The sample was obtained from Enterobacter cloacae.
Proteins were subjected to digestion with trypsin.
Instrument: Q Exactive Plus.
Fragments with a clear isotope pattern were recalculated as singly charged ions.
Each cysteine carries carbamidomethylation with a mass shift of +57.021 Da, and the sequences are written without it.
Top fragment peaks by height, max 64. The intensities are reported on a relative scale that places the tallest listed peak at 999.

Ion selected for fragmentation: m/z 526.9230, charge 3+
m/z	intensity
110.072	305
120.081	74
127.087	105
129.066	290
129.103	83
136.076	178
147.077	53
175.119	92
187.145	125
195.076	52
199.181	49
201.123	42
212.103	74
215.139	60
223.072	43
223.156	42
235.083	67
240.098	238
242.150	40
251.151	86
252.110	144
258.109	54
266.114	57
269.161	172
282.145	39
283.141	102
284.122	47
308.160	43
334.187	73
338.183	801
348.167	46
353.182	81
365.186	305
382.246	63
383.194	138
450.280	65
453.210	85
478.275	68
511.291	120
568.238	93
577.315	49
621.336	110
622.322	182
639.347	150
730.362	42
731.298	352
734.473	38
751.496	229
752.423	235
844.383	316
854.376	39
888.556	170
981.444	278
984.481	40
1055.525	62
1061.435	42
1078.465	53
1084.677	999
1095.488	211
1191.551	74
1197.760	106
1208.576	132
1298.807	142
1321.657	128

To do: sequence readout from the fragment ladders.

The precursor, m/z 526.9230 with charge state 3+, has neutral mass 1577.747 Da.

The y ladder begins at 19.018 (water plus a proton) and is read from the C-terminus:
y1 175.119: +156.101 = R
y2 338.183: +163.064 = Y
y3 453.210: +115.027 = D
y4 568.238: +115.028 = D
y5 731.298: +163.060 = Y
y6 844.383: +113.085 = L/I
y7 981.444: +137.061 = H
y8 1095.488: +114.044 = N
y9 1208.576: +113.088 = L/I
y10 1321.657: +113.081 = L/I
Last y ion to MH+: 257.10 = a mass that would fit A + W, or C(+57.02) + P, or E + Q

So far the sequence reads <257.10>LLNHLYDDYR, with masses in place of the unread parts. Mass does not tell L from I, so L stands for either.

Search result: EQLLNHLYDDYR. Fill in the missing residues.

EQ weighs 257.101, for the gap of 257.10.
Its calculated mass is 1577.747 Da, and the precursor gives 1577.747.

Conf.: 99%
Annotation:
175.119	y1
338.183	y2
453.210	y3
568.238	y4
731.298	y5
844.383	y6
981.444	y7
1095.488	y8
1208.576	y9
1321.657	y10
258.109	b2
1078.465	y8-NH3
1191.551	y9-NH3
240.098	b2-H2O
353.182	b3-H2O
478.275	internal-LLNH
110.072	imm H
136.076	imm Y